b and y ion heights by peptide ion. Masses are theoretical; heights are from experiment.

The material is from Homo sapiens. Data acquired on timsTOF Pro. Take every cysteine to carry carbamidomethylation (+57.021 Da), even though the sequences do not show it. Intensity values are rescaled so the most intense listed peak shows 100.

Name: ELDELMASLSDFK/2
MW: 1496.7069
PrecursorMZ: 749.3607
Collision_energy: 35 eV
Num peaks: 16
243.1339 36 b2
294.1812 30 y2
358.1609 81 b3
409.2082 64 y3
487.2035 100 b4
496.2402 4 y4
600.2875 61 b5
609.3243 25 y5
696.3563 27 y6
731.3280 22 b6
767.3934 45 y7
802.3651 31 b7
898.4339 76 y8
1011.5179 27 y9
1140.5605 34 y10
1255.5875 29 y11

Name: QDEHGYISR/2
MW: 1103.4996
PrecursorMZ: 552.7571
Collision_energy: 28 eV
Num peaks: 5
375.2350 29 y3
595.3198 42 y5
732.3787 30 y6
843.3632 100 b7
861.4213 25 y7

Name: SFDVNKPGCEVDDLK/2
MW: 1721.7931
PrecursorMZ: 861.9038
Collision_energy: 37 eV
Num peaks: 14
260.1969 65 y2
350.1347 83 b3
375.2238 38 y3
449.2031 100 b4
490.2508 33 y4
563.2460 82 b5
589.3192 50 y5
691.3409 41 b6
935.4139 25 y8
1032.4667 8 y9
1134.4884 41 b10
1160.5616 28 y10
1274.6045 15 y11
1576.6948 17 b14

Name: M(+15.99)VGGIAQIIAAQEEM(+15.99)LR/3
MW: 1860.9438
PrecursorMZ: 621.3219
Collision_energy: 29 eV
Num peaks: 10
474.2381 57 b5
545.2752 65 b6
673.3338 100 b7
693.3236 60 y5
786.4178 38 b8
821.3822 69 y6
892.4193 44 y7
899.5019 34 b9
963.4564 30 y8
970.5390 22 b10

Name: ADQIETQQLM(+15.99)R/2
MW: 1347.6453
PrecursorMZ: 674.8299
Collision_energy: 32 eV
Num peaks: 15
315.1299 100 b3
322.1544 46 y2
428.2140 43 b4
435.2384 69 y3
557.2566 65 b5
563.2970 80 y4
658.3043 36 b6
691.3556 72 y5
786.3629 53 b7
792.4033 36 y6
914.4214 25 b8
921.4459 47 y7
1034.5299 50 y8
1162.5885 50 y9
1174.5409 17 b10

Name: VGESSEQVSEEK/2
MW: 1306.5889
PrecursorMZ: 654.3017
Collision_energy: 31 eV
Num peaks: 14
276.1554 100 y2
286.1397 35 b3
373.1718 83 b4
405.1980 43 y3
492.2300 65 y4
589.2464 54 b6
591.2985 35 y5
719.3570 32 y6
848.3996 60 y7
903.4054 26 b9
935.4316 48 y8
1022.4637 41 y9
1151.5062 30 y10
1208.5277 71 y11

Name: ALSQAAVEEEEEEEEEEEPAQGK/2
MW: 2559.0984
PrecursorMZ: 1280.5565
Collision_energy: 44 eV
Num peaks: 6
500.2827 80 y5
542.2933 100 b6
641.3617 47 b7
770.4043 51 b8
887.4105 34 y8
1016.4531 45 y9

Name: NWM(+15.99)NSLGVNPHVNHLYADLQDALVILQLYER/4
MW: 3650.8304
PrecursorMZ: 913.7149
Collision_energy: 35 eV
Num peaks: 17
304.1616 91 y2
354.6874 66 y5^2
467.2249 57 y3
517.3057 62 y8^2
562.2078 20 b4
573.8477 77 y9^2
580.3090 59 y4
708.3675 50 y5
821.4516 60 y6
934.5356 26 y7
962.0148 64 y16^2
982.4652 55 b17^2
1033.6040 56 y8
1217.7252 38 y10
1253.5820 55 b22^2
1310.1240 69 b23^2
1359.6583 100 b24^2

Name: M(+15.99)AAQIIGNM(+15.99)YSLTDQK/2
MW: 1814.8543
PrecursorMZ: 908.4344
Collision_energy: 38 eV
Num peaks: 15
219.0798 29 b2
290.1169 100 b3
390.1983 28 y3
418.1755 60 b4
491.2460 43 y4
531.2595 48 b5
604.3301 47 y5
644.3436 48 b6
691.3621 25 y6
701.3651 24 b7
815.4080 34 b8
854.4254 30 y7
1001.4608 12 y8
1172.5253 27 y10
1285.6093 25 y11

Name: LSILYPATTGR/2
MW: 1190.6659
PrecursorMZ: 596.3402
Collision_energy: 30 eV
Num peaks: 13
201.1234 18 b2
314.2074 15 b3
333.1881 4 y3
427.2915 15 b4
434.2358 4 y4
505.2729 8 y5
590.3548 7 b5
602.3256 100 y6
687.4076 1 b6
765.3890 47 y7
878.4730 34 y8
991.5571 9 y9
1078.5891 9 y10

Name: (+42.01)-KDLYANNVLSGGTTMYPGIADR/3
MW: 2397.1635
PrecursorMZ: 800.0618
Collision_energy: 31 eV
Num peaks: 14
361.1830 81 y3
399.2238 95 b3
531.2885 100 y5
591.2846 81 y11^2
628.3413 55 y6
663.3113 47 y13^2
719.8534 62 y14^2
791.4046 93 y7
804.3903 75 b15^2
885.9220 72 b16^2
918.9491 53 y18^2
1181.5619 33 y11
1238.5834 32 y12
1325.6155 39 y13

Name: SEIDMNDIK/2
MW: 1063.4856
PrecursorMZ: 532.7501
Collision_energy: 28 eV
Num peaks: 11
217.0819 28 b2
260.1969 13 y2
375.2238 33 y3
445.1929 22 b4
489.2667 12 y4
620.3073 37 y5
690.2763 15 b6
735.3342 100 y6
805.3033 9 b7
848.4182 51 y7
977.4608 8 y8

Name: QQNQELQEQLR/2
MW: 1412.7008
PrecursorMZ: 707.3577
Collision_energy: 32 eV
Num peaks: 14
257.1244 51 b2
288.2030 80 y2
371.1674 100 b3
416.2616 98 y3
499.2260 47 b4
545.3042 59 y4
628.2686 33 b5
673.3628 78 y5
741.3526 24 b6
786.4468 53 y6
915.4894 78 y7
998.4537 33 b8
1043.5480 37 y8
1157.5909 35 y9

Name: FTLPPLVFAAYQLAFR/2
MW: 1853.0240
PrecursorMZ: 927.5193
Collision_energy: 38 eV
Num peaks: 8
506.3085 9 y4
556.3130 60 b5
634.3671 37 y5
669.3970 85 b6
768.4655 64 b7
797.4305 100 y6
868.4676 9 y7
1086.5731 44 y9